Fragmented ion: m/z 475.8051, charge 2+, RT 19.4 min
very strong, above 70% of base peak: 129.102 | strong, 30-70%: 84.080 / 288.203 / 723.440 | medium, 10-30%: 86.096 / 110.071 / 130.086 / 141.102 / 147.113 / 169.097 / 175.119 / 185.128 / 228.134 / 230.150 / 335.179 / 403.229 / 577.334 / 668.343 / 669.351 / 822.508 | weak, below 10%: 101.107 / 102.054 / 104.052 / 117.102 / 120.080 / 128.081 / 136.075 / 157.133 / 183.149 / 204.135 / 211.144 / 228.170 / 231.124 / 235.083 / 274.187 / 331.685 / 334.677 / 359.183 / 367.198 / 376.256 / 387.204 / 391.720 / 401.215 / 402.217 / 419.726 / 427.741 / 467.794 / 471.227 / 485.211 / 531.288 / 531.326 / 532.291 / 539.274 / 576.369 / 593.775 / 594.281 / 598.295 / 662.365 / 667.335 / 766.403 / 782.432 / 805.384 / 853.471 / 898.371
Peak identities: {"y1+": 147.113, "y3+": 376.256, "y5+": 576.369, "y6+": 723.440, "y7+": 822.508, "b2+": 228.170, "y1-H2O+": 129.102, "y1-NH3+": 130.086, "b2-NH3+": 211.144, "a1+": 101.107, "immonium K-NH3": 84.080, "immonium F": 120.080}
Top candidate: KVFTVTKK, probability 98%
Modified residues: none
Precursor mass error: -0.4 ppm
Matched intensity: 38%
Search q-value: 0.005
From protein: Uncharacterized protein (CTM62_07415, A0A2D3L7P8)
Position in protein: 47-54
Taxon: Prevotella intermedia
Neutral mass: 949.596 Da

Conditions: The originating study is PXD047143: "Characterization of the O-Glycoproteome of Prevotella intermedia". Origin (species): Prevotella intermedia ATCC 25611 = DSM 20706. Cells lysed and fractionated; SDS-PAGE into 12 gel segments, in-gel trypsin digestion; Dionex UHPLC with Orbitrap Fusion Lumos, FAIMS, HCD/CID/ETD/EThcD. Experimental condition: strain: ATCC 25611. enzyme=trypsin. MS used: Orbitrap Fusion Lumos.